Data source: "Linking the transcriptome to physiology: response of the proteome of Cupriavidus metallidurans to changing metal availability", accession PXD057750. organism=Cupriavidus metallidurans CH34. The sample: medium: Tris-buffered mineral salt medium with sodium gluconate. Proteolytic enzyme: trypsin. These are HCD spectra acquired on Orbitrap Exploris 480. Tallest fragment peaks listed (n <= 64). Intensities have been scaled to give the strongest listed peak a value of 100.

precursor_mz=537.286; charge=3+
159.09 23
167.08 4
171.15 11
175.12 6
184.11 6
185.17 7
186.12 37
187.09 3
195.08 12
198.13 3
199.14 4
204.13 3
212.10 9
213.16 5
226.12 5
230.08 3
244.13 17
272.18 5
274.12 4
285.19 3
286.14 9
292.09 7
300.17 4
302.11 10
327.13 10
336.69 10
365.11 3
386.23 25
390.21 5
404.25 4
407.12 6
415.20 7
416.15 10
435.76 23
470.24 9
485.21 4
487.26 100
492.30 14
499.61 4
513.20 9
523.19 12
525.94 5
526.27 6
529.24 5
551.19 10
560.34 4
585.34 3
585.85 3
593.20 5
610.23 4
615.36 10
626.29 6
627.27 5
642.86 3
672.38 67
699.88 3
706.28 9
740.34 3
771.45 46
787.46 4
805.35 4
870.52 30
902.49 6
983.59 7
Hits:
#1 NPNDWIVVGKPQSR, probability 0.99
Mods: none; Chemical formula: C71H112N22O21; Calculated mass: 1608.8372 Da; Bond coverage: 11 of 13; Source protein: Glutamate and aspartate transporter subunit periplasmic-binding component of ABC superfamily (gltI, Q1LRE1); Measured neutral mass: 1608.836 Da
Assigned peaks: 159.09 is imm(W); 171.15 is internal VV-CO; 175.12 is y1; 184.11 is a2; 185.17 is internal IV-CO; 186.12 is internal GK; 195.08 is b2-NH3; 199.14 is internal VV; 212.10 is b2; 213.16 is internal IV; 226.12 is internal PQ; 230.08 is internal ND; 244.13 is y4^2+; 272.18 is internal WI-CO; 274.12 is internal DW-CO; 285.19 is internal VGK; 300.17 is internal WI; 302.11 is internal DW; 327.13 is internal PND; 336.69 is y6^2+; 386.23 is y7^2+; 390.21 is y3; 415.20 is internal DWI; 435.76 is y8^2+; 470.24 is y4-NH3; 487.26 is y4; 492.30 is y9^2+; 529.24 is internal NDWI; 585.34 is y10^2+; 585.85 is y10^2+ M+1; 610.23 is b5-NH3; 615.36 is y5; 626.29 is internal PNDWI; 642.86 is y11^2+; 672.38 is y6; 699.88 is y12^2+; 740.34 is b6; 771.45 is y7; 870.52 is y8; 983.59 is y9